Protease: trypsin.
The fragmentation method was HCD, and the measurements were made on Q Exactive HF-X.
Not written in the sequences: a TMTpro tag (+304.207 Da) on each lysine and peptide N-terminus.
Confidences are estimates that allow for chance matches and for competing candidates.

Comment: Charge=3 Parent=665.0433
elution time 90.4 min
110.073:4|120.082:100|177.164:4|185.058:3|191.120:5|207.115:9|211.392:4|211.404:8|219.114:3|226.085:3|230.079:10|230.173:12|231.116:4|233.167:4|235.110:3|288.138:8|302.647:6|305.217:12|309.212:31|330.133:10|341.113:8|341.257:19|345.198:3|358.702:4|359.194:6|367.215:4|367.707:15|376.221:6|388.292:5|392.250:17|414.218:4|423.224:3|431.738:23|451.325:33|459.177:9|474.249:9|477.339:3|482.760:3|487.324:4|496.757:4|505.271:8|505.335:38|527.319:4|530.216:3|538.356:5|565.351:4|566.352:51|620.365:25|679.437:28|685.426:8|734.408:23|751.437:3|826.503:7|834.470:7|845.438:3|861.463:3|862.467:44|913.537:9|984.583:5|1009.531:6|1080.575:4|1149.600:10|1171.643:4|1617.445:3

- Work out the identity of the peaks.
  451.325 -> y1 +K | 566.352 -> y2 +D | 679.437 -> y3 +I | 826.503 -> y4 +F | 913.537 -> y5 +S | 984.583 -> y6 +A | 392.250 -> b1 +S | 505.335 -> b2 +L | 620.365 -> b3 +N(+0.98) | 734.408 -> b4 +N | 862.467 -> b5 +Q | 1009.531 -> b6 +F | 1080.575 -> b7 +A | 487.324 -> b2-H2O | 845.438 -> b5-NH3 | 1149.600 -> b8-H2O | 477.339 -> a2 | 834.470 -> a5 | 191.120 -> internal FA-CO | 207.115 -> internal SF-CO | 219.114 -> internal FA | 230.079 -> internal N(+0.98)N | 235.110 -> internal SF | 120.082 -> imm. F | 305.217 -> intact tag

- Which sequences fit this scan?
  SLN(+0.98)NQFASFIDK
Chance of being right: 0.98

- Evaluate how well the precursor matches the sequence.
  Expected m/z 665.0344; deviation +13.4 ppm.

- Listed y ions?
  y1, y2, y3, y4, y5 and y6.